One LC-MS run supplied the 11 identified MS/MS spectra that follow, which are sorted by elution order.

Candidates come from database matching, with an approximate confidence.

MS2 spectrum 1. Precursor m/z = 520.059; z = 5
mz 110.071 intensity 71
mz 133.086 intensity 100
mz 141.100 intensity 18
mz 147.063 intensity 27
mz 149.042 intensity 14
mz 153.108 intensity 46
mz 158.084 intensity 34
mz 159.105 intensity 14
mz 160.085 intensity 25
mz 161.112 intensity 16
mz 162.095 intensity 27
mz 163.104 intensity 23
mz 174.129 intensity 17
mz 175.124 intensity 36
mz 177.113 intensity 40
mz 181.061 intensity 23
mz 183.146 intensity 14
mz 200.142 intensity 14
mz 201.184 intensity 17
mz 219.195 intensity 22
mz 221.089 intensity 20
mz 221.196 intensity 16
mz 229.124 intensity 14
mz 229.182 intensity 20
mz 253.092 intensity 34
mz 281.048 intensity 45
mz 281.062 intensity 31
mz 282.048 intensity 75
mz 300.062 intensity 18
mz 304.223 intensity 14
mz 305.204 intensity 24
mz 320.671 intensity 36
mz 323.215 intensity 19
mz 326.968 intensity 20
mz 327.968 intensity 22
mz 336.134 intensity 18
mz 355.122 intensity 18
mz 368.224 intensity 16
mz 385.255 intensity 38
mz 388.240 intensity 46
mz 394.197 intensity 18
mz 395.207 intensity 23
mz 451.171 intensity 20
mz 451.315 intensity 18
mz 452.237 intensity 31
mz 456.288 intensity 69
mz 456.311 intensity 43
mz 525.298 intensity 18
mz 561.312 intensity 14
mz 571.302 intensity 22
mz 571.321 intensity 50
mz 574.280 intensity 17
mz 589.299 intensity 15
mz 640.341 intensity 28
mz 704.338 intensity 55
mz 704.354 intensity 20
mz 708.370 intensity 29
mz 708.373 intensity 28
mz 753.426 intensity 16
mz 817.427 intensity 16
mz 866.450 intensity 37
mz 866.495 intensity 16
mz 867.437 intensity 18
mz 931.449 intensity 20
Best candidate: (itraq8)-M(ox)HDLNTDQENLVGTHDAPIR
Probability: 99%
Modifications: an iTRAQ 8-plex tag on the N-terminus and oxidation on M1
Intensity explained: 27%
Measured neutral mass: 2595.259 Da
Explained peaks: 110.071: immonium H | 368.224: y3-NH3 | 385.255: y3 | 395.207: VGTH internal | 456.288: y4 | 561.312: a2 | 571.302: b2-H2O | 571.321: y5 | 574.280: b7^2 | 589.299: b2 | 704.338: b3 | 708.373: y6 | 817.427: b4 | 866.450: y8 | 931.449: b5

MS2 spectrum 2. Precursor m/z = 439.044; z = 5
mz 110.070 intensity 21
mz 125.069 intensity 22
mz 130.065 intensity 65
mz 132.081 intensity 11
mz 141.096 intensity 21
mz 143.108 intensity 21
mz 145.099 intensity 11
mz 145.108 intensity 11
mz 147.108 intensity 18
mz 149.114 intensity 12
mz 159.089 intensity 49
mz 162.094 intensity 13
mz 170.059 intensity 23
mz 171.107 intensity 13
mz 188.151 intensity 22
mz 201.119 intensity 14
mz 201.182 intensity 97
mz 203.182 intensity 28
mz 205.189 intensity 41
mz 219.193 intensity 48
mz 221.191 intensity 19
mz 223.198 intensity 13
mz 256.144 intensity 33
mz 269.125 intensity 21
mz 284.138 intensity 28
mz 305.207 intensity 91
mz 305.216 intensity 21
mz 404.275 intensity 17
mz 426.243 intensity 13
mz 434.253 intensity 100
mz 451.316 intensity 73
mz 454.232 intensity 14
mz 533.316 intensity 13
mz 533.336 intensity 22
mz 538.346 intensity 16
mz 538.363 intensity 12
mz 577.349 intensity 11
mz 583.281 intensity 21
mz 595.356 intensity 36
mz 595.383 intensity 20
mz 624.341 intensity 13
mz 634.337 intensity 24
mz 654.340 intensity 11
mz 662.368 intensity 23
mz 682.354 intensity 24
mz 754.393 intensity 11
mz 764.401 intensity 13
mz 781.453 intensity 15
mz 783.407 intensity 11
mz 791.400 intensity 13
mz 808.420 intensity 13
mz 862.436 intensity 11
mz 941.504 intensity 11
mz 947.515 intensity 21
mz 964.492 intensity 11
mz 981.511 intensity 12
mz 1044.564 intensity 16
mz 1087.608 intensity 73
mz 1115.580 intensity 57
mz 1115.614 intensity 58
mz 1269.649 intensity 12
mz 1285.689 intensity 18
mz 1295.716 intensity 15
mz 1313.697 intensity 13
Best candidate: (itraq8)-EVEERPAPTPWGSK(itraq8)
Probability: 99%
Modifications: an iTRAQ 8-plex tag on the N-terminus and an iTRAQ 8-plex tag on K14
Intensity explained: 31%
Measured neutral mass: 2190.184 Da
Explained peaks: 159.089: immonium W | 434.253: b1 | 451.316: y1 | 533.316: b2 | 538.346: y2 | 595.383: y3 | 662.368: b3 | 781.453: y4 | 791.400: b4 | 862.436: b13-NH3^2 | 947.515: b5 | 1044.564: b6 | 1087.608: a7 | 1115.614: b7 | 1313.697: b9

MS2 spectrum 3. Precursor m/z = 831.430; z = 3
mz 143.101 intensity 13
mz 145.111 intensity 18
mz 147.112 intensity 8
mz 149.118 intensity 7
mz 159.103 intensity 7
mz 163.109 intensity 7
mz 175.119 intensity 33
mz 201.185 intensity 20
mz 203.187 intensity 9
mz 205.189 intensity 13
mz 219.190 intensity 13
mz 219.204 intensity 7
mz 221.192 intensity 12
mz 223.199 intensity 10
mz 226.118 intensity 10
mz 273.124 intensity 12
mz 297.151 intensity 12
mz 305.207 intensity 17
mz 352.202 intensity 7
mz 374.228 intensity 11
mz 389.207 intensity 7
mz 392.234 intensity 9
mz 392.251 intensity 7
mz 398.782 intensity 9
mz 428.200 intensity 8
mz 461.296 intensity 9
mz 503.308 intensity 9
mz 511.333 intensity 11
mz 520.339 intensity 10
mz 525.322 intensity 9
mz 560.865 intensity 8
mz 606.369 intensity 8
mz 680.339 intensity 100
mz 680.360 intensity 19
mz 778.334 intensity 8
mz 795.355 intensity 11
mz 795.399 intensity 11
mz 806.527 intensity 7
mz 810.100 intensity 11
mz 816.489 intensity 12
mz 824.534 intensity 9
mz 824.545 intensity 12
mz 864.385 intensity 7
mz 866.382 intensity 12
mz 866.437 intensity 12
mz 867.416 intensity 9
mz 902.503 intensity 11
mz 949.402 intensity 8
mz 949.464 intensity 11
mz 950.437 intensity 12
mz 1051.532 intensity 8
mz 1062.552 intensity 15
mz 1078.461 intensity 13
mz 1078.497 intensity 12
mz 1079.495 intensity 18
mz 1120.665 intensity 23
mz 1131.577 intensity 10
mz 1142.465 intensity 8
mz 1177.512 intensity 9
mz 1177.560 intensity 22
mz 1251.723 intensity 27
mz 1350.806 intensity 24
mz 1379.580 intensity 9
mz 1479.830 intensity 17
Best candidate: (itraq8)-SK(itraq8)PGAAMVEM(ox)ADGYAVDR
Probability: 99%
Modifications: an iTRAQ 8-plex tag on the N-terminus, an iTRAQ 8-plex tag on K2 and oxidation on M10
Intensity explained: 43%
Measured neutral mass: 2491.268 Da
Explained peaks: 175.119: y1 | 226.118: PGA internal | 273.124: y2-NH3 | 297.151: PGAA internal | 305.207: tag ion | 389.207: y3 | 392.251: b1 | 461.296: b3^2 | 525.322: b5^2 | 680.339: y6 | 778.334: y7-NH3 | 795.355: y7 | 806.527: b2-H2O | 824.545: b2 | 866.382: y8 | 1120.665: b6 | 1142.465: y10 | 1251.723: b7 | 1350.806: b8 | 1479.830: b9

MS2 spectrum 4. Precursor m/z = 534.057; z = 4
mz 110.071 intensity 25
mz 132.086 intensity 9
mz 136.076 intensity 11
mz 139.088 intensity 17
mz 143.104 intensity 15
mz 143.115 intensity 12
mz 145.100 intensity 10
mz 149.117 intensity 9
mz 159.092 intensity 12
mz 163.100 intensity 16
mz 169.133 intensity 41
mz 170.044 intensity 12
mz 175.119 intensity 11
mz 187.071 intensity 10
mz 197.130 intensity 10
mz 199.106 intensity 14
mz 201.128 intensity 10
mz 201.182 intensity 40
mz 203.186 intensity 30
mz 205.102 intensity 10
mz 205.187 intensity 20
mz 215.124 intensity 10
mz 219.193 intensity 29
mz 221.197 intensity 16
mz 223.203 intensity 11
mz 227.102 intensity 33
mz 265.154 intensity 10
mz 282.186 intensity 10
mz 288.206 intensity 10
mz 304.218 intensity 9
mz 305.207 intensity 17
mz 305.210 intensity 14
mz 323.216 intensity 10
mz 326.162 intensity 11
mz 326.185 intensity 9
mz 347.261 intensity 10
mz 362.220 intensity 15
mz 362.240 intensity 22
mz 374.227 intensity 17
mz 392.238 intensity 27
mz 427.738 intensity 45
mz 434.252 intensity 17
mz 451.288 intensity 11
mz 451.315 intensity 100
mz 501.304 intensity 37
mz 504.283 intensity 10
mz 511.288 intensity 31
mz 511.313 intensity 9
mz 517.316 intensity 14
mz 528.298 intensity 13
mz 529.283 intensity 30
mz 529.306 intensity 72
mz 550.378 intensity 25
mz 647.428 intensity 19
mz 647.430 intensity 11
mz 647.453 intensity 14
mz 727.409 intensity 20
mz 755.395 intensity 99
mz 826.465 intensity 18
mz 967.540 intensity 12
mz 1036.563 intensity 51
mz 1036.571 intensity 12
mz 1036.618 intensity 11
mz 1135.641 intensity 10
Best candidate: (itraq8)-SHPEVISVFGEPVK(itraq8)
Probability: 99%
Modifications: an iTRAQ 8-plex tag on the N-terminus and an iTRAQ 8-plex tag on K14
Intensity explained: 40%
Measured neutral mass: 2132.199 Da
Explained peaks: 110.071: immonium H | 265.154: b2^2 | 305.210: tag ion | 392.238: b1 | 427.738: b5^2 | 451.315: y1 | 501.304: a2 | 511.288: b2-H2O | 529.306: b2 | 550.378: y2 | 647.430: y3 | 755.395: b4 | 967.540: b6 | 1036.571: b7-H2O | 1135.641: b8-H2O

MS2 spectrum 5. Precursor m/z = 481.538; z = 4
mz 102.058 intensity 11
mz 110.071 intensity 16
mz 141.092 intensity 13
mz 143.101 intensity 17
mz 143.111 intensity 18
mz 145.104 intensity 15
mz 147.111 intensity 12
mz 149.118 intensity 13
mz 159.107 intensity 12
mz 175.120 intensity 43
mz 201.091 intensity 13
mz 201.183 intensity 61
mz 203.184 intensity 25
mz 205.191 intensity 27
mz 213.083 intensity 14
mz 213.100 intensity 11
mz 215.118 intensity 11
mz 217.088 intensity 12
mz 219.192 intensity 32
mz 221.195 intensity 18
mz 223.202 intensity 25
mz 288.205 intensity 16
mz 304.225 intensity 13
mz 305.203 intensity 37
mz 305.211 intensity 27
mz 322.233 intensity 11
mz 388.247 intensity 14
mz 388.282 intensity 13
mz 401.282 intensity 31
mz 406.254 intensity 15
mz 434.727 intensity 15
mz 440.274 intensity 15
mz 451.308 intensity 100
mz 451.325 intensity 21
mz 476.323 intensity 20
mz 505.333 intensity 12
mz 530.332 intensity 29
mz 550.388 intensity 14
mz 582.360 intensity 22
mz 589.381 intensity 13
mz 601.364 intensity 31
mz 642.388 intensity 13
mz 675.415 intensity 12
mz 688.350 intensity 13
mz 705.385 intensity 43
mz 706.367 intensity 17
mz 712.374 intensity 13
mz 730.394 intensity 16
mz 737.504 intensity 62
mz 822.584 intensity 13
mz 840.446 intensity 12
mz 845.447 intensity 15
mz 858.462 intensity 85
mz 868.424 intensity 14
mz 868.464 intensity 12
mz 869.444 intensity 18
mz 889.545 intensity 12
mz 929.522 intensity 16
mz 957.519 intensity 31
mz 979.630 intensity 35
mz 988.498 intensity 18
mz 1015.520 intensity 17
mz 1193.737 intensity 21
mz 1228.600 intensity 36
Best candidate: (itraq8)-TVHTDVLFGVVK(itraq8)
Probability: 99%
Modifications: an iTRAQ 8-plex tag on the N-terminus and an iTRAQ 8-plex tag on K12
Intensity explained: 19%
Measured neutral mass: 1922.123 Da
Explained peaks: 110.071: immonium H | 305.211: tag ion | 406.254: b1 | 451.325: y1 | 505.333: b2 | 550.388: y2 | 582.360: y8-NH3^2 | 642.388: b3 | 840.446: b5-H2O | 858.462: b5 | 957.519: b6

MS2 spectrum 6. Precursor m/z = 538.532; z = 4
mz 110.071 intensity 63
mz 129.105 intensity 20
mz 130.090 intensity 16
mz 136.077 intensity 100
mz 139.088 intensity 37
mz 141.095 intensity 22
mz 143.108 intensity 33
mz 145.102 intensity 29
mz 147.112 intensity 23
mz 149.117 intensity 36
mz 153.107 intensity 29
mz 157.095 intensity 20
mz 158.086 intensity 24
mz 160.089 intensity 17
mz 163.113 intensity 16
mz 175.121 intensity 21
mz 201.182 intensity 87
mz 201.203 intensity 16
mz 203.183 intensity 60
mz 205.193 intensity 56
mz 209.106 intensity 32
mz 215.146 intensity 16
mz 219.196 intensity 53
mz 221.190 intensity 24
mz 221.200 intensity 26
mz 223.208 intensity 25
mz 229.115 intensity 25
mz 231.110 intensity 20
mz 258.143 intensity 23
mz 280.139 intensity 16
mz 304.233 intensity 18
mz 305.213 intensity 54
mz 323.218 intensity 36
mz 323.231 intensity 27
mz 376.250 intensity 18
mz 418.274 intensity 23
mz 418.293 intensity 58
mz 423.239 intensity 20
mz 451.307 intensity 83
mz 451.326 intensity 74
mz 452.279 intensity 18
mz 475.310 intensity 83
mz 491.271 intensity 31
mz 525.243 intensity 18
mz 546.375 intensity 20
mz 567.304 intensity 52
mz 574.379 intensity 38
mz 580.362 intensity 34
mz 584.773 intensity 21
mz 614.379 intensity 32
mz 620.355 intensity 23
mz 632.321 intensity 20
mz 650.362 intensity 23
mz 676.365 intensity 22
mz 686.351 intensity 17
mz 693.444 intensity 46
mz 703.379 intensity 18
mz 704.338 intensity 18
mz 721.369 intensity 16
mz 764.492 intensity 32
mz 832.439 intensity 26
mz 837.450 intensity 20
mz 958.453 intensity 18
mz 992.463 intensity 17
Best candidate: (itraq8)-FDHQC(cam)GFLDIYK(itraq8)
Probability: 99%
Modifications: an iTRAQ 8-plex tag on the N-terminus, carbamidomethylation on C5 and an iTRAQ 8-plex tag on K12
Intensity explained: 24%
Measured neutral mass: 2150.099 Da
Explained peaks: 110.071: immonium H | 136.077: immonium Y | 305.213: tag ion | 451.326: y1 | 452.279: b1 | 525.243: b6^2 | 567.304: b2 | 614.379: y2 | 676.365: a3 | 686.351: b3-H2O | 832.439: b4 | 992.463: b5

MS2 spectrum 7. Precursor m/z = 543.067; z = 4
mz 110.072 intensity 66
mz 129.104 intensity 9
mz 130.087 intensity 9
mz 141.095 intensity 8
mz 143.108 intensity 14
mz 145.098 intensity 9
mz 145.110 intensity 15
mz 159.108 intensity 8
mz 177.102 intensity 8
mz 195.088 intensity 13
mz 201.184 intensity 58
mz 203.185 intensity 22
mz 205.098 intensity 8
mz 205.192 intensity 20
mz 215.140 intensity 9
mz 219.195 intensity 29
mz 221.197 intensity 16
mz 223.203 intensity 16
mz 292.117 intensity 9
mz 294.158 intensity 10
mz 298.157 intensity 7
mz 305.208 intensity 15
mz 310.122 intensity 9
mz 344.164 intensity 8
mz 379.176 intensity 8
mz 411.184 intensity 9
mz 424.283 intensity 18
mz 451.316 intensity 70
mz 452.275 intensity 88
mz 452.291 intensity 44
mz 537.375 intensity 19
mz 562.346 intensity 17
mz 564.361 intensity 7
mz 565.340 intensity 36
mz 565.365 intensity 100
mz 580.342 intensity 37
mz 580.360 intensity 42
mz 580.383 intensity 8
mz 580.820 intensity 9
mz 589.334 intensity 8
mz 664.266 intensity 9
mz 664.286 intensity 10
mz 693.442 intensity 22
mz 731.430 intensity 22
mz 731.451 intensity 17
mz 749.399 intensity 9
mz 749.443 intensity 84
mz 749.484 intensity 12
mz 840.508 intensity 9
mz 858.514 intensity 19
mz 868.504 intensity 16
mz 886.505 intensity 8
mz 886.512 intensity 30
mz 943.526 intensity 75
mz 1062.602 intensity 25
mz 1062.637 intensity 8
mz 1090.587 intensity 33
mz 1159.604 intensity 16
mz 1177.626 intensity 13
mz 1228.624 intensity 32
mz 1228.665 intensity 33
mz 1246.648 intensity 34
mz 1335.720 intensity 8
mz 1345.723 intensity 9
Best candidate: (itraq8)-FLPSHGFSSVILEK(itraq8)
Probability: 99%
Modifications: an iTRAQ 8-plex tag on the N-terminus and an iTRAQ 8-plex tag on K14
Intensity explained: 57%
Measured neutral mass: 2168.239 Da
Explained peaks: 110.072: immonium H | 177.102: GF-CO internal | 195.088: HG internal | 205.098: GF internal | 424.283: a1 | 451.316: y1 | 452.275: b1 | 537.375: a2 | 562.346: y2-H2O | 565.365: b2 | 580.360: y2 | 693.442: y3 | 731.430: b4-H2O | 749.443: b4 | 858.514: a5 | 868.504: b5-H2O | 886.505: b5 | 943.526: b6 | 1062.602: a7 | 1062.637: y7-NH3 | 1090.587: b7 | 1159.604: b8-H2O | 1177.626: b8 | 1246.648: b9-H2O | 1345.723: b10-H2O

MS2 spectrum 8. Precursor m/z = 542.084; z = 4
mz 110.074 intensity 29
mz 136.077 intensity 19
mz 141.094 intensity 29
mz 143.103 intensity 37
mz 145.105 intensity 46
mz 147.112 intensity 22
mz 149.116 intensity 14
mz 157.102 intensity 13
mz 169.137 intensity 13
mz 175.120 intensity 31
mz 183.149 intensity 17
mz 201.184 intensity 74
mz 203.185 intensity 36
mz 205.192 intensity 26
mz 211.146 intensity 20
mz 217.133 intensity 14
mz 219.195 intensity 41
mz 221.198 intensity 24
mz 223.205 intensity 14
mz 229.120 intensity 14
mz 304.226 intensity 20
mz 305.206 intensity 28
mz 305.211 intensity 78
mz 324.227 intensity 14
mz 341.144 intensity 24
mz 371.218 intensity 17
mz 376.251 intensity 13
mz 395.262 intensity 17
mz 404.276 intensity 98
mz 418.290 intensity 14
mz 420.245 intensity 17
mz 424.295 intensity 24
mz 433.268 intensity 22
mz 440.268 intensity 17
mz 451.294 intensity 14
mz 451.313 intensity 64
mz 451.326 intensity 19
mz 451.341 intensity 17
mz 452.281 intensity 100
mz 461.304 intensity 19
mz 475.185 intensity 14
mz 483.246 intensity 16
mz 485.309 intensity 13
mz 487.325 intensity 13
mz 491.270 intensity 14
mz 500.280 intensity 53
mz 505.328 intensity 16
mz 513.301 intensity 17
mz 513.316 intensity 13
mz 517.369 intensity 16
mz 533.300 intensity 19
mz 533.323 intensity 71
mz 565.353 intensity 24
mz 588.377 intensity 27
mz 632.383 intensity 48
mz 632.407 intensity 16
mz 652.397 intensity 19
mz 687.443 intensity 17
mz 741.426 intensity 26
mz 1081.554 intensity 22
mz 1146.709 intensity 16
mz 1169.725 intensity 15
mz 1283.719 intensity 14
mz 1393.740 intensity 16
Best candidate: (itraq8)-VEPVGNAPLLALVHK(itraq8)
Probability: 90%
Modifications: an iTRAQ 8-plex tag on the N-terminus and an iTRAQ 8-plex tag on K15
Intensity explained: 23%
Measured neutral mass: 2164.307 Da
Explained peaks: 110.074: immonium H | 305.211: tag ion | 404.276: b1 | 451.313: y1 | 505.328: a2 | 533.323: b2 | 588.377: y2 | 687.443: y3

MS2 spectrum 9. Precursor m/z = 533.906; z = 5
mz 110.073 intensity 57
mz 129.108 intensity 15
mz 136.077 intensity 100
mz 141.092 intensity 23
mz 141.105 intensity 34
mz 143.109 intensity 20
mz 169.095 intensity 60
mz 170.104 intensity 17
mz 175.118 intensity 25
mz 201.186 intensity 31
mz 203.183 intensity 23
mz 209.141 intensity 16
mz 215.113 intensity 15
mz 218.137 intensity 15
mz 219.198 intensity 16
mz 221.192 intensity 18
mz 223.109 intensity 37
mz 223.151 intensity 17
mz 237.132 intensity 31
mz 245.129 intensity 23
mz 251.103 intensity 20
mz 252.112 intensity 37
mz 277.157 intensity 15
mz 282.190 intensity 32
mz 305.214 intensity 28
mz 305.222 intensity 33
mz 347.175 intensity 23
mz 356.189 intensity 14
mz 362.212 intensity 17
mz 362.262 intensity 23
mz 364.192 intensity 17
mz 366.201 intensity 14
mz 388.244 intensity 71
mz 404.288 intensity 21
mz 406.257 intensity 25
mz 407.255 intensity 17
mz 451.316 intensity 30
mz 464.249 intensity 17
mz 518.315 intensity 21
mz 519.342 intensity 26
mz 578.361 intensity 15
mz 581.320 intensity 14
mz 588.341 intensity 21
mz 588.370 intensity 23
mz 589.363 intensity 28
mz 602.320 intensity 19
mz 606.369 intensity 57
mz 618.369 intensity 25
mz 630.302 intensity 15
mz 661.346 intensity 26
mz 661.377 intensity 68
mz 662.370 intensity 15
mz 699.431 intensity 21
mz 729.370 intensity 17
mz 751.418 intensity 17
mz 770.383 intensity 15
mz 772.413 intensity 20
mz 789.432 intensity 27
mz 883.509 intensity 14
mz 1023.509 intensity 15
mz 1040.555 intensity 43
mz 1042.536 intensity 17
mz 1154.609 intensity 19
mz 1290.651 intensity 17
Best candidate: (itraq8)-TLSYLLPAIVHINHQPFLER
Probability: 90%
Modifications: an iTRAQ 8-plex tag on the N-terminus
Intensity explained: 30%
Measured neutral mass: 2664.494 Da
Explained peaks: 110.073: immonium H | 136.077: immonium Y | 175.118: y1 | 406.257: b1 | 519.342: b2 | 588.370: b3-H2O | 606.369: b3 | 661.377: y5 | 751.418: b4-H2O | 772.413: y6-NH3 | 789.432: y6 | 883.509: y15-H2O^2 | 1023.509: y8-NH3 | 1290.651: y10

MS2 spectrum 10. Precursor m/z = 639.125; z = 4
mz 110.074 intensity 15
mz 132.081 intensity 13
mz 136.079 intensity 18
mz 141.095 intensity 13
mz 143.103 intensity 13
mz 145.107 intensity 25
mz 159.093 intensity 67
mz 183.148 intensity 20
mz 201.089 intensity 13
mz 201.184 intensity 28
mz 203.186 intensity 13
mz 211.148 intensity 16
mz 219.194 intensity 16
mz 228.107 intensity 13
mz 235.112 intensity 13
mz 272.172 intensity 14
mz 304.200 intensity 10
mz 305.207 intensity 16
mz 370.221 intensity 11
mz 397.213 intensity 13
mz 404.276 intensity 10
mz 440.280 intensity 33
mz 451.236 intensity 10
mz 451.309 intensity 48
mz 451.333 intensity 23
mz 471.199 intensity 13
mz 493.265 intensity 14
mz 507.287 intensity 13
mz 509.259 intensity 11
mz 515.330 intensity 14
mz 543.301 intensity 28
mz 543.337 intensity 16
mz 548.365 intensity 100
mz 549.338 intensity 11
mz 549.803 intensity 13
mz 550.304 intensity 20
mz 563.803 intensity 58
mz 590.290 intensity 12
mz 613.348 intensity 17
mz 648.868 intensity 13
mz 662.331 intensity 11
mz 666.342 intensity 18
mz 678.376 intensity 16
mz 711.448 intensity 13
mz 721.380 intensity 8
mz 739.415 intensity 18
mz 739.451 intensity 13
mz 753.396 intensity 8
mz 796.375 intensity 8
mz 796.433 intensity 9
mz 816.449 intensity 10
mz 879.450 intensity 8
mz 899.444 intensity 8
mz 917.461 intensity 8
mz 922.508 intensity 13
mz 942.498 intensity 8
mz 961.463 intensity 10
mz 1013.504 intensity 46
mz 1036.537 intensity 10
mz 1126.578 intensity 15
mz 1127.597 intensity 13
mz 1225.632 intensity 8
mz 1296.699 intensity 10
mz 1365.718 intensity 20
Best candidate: (itraq8)-THPVC(cam)NLVASLPLWLPK(itraq8)
Probability: 90%
Modifications: an iTRAQ 8-plex tag on the N-terminus, carbamidomethylation on C5 and an iTRAQ 8-plex tag on K17
Intensity explained: 37%
Measured neutral mass: 2552.471 Da
Explained peaks: 110.074: immonium H | 159.093: immonium W | 370.221: b4^2 | 471.199: PVC(cam)N internal | 515.330: a2 | 548.365: y2 | 563.803: b7^2 | 613.348: b8^2 | 648.868: b9^2 | 711.448: a4 | 739.451: b4 | 1013.504: b6 | 1126.578: b7 | 1296.699: b9 | 1365.718: b10-H2O

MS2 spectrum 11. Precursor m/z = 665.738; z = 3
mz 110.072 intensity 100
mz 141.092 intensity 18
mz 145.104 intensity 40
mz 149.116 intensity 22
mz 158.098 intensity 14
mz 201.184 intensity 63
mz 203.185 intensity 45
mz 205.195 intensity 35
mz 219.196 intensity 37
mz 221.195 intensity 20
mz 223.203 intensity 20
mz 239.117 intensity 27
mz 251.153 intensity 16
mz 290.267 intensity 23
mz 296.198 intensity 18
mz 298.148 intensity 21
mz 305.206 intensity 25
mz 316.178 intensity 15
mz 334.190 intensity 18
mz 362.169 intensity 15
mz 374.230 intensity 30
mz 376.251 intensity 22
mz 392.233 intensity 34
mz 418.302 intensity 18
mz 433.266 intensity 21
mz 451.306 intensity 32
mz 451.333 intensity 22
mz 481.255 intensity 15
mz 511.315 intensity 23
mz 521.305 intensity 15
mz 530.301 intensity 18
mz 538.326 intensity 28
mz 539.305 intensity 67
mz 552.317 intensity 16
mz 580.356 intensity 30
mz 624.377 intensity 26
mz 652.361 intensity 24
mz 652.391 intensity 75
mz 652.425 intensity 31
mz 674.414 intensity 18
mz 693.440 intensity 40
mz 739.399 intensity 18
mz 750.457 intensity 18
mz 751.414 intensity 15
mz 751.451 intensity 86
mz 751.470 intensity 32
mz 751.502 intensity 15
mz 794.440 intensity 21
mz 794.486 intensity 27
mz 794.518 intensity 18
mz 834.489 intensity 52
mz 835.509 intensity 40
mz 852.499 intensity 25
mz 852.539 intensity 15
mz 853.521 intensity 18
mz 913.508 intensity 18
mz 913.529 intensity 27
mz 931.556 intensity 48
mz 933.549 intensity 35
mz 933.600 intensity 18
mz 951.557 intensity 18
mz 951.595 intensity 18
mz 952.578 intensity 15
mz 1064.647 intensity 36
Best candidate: (itraq8)-SFLVTVIHTLEK(itraq8)
Probability: 99%
Modifications: an iTRAQ 8-plex tag on the N-terminus and an iTRAQ 8-plex tag on K12
Intensity explained: 37%
Measured neutral mass: 1994.192 Da
Explained peaks: 110.072: immonium H | 451.306: y1 | 511.315: a2 | 521.305: b2-H2O | 539.305: b2 | 580.356: y2 | 652.391: b3 | 693.440: y3 | 751.470: b4 | 794.486: y4 | 834.489: b5-H2O | 852.499: b5 | 913.529: y5-H2O | 931.556: y5 | 933.549: b6-H2O | 951.595: b6 | 1064.647: b7

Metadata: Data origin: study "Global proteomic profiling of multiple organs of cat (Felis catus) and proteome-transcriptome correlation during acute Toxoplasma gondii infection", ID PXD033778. Taxonomy: Felis catus. Enzymatic digestion was performed using trypsin. Instrument: TripleTOF 5600.